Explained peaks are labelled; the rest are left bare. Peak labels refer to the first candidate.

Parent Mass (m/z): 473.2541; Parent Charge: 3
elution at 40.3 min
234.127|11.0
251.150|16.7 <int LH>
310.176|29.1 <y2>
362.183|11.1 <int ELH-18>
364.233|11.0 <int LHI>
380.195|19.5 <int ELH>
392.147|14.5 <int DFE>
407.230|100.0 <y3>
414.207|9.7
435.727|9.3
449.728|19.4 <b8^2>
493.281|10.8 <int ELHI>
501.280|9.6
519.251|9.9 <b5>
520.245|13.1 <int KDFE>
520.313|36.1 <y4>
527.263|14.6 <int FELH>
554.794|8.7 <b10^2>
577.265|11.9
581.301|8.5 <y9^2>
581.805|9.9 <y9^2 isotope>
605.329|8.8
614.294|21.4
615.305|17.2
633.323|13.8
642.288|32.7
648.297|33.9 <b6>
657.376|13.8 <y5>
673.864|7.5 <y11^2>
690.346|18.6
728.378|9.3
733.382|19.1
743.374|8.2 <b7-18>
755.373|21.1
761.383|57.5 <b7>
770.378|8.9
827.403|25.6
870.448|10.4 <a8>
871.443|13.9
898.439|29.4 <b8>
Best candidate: AGKDFELHIPYK
Confidence: very high, 99%
Modified residues: none | Formula: C67H100N16O18 | Share of listed intensity explained: 65% | Precursor neutral mass: 1416.740 Da

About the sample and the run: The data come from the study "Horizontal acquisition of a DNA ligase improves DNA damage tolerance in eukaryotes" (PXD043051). The sample comes from Adineta vaga. Sample conditions: material: whole animal soluble protein extract. Digestion was done with trypsin. Instrument: timsTOF Pro.